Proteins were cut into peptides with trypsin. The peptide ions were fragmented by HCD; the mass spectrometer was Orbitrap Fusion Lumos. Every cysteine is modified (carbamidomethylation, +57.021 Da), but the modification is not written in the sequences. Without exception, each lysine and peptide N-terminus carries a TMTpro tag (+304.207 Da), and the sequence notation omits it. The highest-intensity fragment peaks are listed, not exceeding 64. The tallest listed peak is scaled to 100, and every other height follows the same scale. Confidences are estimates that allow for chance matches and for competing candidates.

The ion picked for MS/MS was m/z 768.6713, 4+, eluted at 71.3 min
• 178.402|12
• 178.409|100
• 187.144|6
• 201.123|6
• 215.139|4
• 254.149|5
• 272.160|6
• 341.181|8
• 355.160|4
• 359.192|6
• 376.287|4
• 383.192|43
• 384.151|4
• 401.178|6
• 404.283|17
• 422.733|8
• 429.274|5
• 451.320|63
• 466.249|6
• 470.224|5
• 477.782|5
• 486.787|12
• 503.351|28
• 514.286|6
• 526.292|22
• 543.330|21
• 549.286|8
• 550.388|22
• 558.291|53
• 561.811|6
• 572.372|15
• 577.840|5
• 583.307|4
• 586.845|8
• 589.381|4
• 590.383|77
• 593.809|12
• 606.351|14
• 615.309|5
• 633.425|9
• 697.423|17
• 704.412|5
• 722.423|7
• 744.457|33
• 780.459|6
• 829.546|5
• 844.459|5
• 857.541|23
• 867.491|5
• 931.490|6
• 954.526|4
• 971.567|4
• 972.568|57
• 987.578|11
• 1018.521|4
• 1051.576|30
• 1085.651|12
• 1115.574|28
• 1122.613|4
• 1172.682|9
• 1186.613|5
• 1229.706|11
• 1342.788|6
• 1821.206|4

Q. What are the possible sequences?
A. VVSPGIDLSGLTLQSNAPSSM(ox)M(ox)VK (firm, 99%)

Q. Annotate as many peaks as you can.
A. {"int. LT-CO": 187.14, "int. LS": 201.12, "int. LT": 215.14, "int. GLT-H2O": 254.15, "int. GLT": 272.16, "int. VSPG": 341.18, "int. SGLT": 359.19, "a1": 376.29, "int. PGID": 383.19, "int. QSNA": 401.18, "b1": 404.28, "y4(2+)": 422.73, "y1": 451.32, "y5(2+)": 466.25, "b2": 503.35, "y7-CH4SO(2+)": 526.29, "y7-H2O(2+)": 549.29, "y2": 550.39, "y7(2+)": 558.29, "y8-CH4SO(2+)": 561.81, "b3-H2O": 572.37, "int. PGIDLS": 583.31, "b3": 590.38, "y8(2+)": 593.81, "y3-CH4SO": 633.43, "y3": 697.42, "b5": 744.46, "y4-CH4SO": 780.46, "a6": 829.55, "y4": 844.46, "b6": 857.54, "y5-CH4SO": 867.49, "y5": 931.49, "y6-CH4SO": 954.53, "b7": 972.57, "y6": 1018.52, "y7-CH4SO": 1051.58, "b8": 1085.65, "y7": 1115.57, "y8-CH4SO": 1122.61, "b9": 1172.68, "y8": 1186.61, "b10": 1229.71, "b11": 1342.79}

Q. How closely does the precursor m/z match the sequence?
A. Calculated m/z 768.6708 implies an error of +0.7 ppm.

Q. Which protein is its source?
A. Mothers against decapentaplegic homolog 4 (SMAD4, Q13485), residues 136 to 159.

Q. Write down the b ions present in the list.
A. b1, b2, b3, b5, b6, b7, b8, b9, b10 and b11.